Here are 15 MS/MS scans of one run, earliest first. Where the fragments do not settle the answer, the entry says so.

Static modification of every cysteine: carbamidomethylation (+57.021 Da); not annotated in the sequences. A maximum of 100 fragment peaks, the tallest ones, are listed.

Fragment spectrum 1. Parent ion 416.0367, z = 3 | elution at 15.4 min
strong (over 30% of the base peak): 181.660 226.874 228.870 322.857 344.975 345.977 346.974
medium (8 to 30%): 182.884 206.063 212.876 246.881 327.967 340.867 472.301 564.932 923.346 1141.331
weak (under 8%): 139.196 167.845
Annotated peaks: -
Best match: no reliable match

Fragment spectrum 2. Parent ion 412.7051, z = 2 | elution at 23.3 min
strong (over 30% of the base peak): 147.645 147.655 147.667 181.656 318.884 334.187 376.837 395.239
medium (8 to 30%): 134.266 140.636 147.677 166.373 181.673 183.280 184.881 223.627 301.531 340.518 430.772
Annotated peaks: -
Best match: none found

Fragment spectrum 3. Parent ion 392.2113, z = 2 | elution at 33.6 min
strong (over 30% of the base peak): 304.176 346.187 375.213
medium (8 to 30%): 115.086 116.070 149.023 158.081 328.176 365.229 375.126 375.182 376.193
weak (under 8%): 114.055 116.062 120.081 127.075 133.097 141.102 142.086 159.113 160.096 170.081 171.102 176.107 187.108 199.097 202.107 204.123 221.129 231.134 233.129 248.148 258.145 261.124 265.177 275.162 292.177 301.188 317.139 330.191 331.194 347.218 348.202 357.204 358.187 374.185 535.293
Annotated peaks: -
Best match: no confident match

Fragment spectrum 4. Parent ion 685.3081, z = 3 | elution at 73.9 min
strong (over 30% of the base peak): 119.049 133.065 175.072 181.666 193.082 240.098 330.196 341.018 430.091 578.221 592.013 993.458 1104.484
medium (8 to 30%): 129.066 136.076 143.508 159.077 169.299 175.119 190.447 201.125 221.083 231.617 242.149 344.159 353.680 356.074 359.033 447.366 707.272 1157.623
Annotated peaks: -
Best match: no confident match

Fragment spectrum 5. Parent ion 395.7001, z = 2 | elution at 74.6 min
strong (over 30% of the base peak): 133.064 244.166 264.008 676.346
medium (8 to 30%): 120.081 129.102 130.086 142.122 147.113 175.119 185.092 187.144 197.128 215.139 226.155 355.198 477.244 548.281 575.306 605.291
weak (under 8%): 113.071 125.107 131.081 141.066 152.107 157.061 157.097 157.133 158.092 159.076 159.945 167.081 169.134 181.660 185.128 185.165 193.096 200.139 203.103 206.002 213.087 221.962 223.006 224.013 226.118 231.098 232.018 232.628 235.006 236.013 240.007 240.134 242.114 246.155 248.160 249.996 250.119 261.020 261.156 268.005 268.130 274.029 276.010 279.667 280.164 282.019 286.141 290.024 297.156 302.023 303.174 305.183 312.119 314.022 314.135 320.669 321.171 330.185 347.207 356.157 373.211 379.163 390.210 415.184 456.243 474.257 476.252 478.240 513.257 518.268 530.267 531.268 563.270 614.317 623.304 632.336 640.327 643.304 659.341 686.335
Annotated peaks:
147.113  y1 +K
248.160  y2 +T
305.183  y3 +G
563.270  y5 +EE
676.346  y6 +I
129.102  y1-H2O
130.086  y1-NH3
200.139  a2
Best match: NIEEGTK (favoured, 70%)

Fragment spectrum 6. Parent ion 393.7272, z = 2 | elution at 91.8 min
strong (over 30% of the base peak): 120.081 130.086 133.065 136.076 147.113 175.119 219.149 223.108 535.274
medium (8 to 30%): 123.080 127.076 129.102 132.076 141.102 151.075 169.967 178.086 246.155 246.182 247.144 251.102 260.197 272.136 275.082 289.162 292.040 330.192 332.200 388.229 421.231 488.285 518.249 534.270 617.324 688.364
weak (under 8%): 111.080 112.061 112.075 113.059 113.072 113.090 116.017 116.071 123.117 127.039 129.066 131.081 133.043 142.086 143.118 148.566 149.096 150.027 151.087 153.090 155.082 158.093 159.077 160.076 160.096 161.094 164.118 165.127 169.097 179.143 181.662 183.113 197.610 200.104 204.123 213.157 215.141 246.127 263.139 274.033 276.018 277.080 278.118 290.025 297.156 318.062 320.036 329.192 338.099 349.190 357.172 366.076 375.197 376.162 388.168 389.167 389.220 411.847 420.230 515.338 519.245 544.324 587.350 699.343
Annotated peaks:
175.119  y1 +R
389.220  y3 +VD
488.285  y4 +V
587.350  y5 +V
129.066  b2 +AG
200.104  b3 +A
158.093  y1-NH3
272.136  y2-H2O
Best match: AGAVVVDR (uncertain, 50%)

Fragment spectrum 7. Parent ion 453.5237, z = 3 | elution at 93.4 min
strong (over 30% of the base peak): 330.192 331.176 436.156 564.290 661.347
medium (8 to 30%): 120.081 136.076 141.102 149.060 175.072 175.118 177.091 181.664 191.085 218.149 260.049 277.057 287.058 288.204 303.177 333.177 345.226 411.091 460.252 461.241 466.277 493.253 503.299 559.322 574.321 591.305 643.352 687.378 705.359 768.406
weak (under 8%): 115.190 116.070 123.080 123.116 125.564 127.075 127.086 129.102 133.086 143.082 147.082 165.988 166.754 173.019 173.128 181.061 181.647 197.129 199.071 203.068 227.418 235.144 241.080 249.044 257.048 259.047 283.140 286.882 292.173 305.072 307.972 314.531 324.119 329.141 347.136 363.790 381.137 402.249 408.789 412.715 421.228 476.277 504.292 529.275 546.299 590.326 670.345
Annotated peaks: -
Best match: not identified

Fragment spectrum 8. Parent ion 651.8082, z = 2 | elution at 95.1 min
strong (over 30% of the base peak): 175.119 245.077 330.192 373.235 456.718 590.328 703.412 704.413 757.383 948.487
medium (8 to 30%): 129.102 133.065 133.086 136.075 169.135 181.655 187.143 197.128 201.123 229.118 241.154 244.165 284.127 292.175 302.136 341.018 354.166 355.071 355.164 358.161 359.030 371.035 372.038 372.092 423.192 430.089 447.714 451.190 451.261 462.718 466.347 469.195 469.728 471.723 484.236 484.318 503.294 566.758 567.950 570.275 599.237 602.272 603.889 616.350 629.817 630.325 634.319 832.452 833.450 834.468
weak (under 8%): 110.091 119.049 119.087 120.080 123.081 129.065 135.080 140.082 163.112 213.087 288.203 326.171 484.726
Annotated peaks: -
Best match: not identified

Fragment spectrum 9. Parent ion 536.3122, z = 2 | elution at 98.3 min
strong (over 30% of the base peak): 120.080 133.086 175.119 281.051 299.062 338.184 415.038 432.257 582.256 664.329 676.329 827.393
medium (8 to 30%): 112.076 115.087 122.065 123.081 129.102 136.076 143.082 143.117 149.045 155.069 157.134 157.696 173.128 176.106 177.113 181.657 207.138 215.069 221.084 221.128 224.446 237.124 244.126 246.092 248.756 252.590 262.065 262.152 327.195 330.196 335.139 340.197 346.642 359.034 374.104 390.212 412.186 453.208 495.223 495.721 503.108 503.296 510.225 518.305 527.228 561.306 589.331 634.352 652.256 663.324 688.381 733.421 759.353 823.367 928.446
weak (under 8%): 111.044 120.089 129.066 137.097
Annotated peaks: -
Best match: no peptide assigned

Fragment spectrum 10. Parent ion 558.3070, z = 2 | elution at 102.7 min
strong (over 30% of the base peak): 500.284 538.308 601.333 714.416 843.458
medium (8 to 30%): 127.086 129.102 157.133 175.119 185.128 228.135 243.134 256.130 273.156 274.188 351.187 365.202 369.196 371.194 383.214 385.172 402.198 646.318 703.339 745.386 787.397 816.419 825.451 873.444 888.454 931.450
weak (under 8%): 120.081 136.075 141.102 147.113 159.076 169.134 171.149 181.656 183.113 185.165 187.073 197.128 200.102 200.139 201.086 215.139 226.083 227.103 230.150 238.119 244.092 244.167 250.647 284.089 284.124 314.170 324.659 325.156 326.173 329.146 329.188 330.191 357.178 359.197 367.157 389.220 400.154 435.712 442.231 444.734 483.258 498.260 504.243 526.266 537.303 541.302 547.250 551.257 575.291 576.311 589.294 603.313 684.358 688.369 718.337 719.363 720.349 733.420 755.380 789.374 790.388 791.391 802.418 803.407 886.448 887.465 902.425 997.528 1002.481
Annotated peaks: -
Best match: no reliable match
Seems to contain ions of: IAEQLEAQADVEAER/3 at m/z 557.94, with y1 175.119, b2 185.128, b3 314.170, b4 442.231, y4 504.243, y5 603.313, b6 684.358, y6 718.337, y7 789.374

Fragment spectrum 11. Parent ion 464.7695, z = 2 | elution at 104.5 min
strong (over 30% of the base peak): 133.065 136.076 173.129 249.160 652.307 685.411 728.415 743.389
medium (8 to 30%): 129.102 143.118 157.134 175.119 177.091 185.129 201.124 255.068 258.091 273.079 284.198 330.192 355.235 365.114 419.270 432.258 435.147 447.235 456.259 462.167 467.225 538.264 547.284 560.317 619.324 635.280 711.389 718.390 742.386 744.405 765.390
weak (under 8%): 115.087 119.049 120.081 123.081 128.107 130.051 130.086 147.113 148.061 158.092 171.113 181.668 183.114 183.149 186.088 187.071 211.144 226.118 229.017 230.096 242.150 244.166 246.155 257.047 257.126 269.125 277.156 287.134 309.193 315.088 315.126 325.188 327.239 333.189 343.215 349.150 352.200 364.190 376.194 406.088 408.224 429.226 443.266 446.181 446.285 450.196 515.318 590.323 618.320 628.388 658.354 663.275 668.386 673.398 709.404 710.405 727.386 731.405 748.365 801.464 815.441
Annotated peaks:
175.119  y1 +R
246.155  y2 +A
744.405  y7
815.441  y8 +A
408.224  y8++
185.129  b2 +LA
456.259  b4 +DR
158.092  y1-NH3
727.386  y7-NH3
364.190  y7-NH3++
333.189  b7-H2O++
157.134  a2
Best match: LADRIGGAR (outside chance, 30%)
Probably co-isolated: GLIALPCGE/2 at m/z 465.24, with y1 148.061, b2 171.113, b3 284.198, b4 355.235, y3 365.114, y4 462.167

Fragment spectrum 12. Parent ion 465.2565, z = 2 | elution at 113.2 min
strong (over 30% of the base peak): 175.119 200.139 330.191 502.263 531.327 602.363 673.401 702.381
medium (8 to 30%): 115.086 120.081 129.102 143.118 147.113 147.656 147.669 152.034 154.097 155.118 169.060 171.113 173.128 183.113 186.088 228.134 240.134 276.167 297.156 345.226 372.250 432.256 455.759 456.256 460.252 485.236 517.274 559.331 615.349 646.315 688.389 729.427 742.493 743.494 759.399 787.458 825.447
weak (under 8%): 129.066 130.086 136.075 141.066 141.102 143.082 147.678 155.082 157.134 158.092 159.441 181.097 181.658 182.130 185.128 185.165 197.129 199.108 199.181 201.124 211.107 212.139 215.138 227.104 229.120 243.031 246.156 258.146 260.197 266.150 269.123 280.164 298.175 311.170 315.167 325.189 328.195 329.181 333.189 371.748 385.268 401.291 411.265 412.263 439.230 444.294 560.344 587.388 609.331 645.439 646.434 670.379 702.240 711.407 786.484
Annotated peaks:
175.119  y1 +R
276.167  y2 +T
502.263  y4 +PE
615.349  y5 +L
702.381  y6 +S
228.134  b2 +NL
315.167  b3 +S
158.092  y1-NH3
485.236  y4-NH3
211.107  b2-NH3
297.156  b3-H2O
200.139  a2
456.256  p-H2O++
280.164  SLP-H2O internal
298.175  SLP internal
Best match: NLSLPETR (favoured, 75%)
Probably co-isolated: GSIAASVVAR/2 at m/z 465.77, with y2 246.156, b3 258.146, b4 329.181, y3 345.226, y4 444.294, y5 531.327, y6 602.363, y7 673.401, y8 786.484

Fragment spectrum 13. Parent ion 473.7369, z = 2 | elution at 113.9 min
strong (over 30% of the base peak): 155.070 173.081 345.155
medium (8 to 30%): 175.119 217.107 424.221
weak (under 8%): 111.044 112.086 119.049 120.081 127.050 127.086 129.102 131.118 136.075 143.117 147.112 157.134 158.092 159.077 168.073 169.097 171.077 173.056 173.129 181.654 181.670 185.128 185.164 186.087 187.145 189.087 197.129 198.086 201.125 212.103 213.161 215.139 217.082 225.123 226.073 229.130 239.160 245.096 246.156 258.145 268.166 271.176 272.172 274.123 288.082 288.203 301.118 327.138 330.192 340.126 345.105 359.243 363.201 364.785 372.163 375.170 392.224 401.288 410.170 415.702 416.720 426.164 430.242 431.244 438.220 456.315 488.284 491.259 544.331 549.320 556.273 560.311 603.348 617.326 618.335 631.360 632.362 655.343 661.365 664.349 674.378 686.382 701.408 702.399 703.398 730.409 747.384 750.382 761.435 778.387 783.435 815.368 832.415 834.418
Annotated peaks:
175.119  y1 +R
246.156  y2 +A
359.243  y3 +I
488.284  y4 +E
245.096  b2 +M(ox)P
158.092  y1-NH3
229.130  y2-NH3
112.086  imm(R-NH3)
Best match: M(ox)PVDEIAR (favoured, 70%)

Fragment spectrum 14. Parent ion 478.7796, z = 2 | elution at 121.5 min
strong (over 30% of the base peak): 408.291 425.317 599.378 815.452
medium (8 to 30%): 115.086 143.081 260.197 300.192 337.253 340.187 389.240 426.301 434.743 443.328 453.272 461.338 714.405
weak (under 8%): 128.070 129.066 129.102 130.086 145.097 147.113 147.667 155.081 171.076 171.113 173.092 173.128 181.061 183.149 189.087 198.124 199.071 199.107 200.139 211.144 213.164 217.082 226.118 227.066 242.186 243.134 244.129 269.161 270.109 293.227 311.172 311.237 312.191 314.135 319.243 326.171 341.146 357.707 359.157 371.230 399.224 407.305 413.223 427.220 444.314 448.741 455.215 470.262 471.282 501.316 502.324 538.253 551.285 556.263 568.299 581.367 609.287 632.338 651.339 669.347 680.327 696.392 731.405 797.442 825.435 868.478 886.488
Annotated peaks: -
Best match: no confident match

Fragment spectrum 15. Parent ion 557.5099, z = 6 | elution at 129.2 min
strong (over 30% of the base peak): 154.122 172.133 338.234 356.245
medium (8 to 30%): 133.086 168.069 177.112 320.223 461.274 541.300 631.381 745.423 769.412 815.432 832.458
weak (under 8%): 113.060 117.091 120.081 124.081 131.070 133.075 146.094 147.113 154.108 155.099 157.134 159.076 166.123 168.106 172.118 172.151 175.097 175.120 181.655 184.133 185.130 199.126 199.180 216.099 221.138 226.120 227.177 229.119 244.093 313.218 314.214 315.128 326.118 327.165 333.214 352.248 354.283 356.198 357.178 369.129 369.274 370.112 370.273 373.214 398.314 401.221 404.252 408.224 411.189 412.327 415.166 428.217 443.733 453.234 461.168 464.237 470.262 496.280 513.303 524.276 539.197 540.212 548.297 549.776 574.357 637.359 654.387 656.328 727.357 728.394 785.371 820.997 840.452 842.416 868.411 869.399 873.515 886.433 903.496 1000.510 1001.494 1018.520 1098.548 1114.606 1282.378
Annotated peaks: -
Best match: unknown
Seems to contain ions of: LANEILDASNGLGASVK/3 at m/z 557.97, with y1 147.113, b2 185.130, y3 333.214, y4 404.252, b4 428.217, y5 461.274, b5 541.300, y6 574.357, y7 631.381, y8 745.423, b7 769.412, y9 832.458, b8 840.452, y11 1018.520, b11 1098.548

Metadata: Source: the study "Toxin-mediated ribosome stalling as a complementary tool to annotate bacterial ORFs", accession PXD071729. Sample: Mycobacterium tuberculosis H37Rv. The study uses induction of the ribosome-stalling toxin VapC4 in Mycobacterium tuberculosis to find newly synthesized proteins and help annotate open reading frames. A vapC4 expression plasmid was induced (or not) with anhydrotetracycline in a parental strain and a vapBC4 deletion strain, and nascent proteins were labelled and enriched. The peptides come from proteins digested with trypsin. The peptides were measured on Orbitrap Eclipse.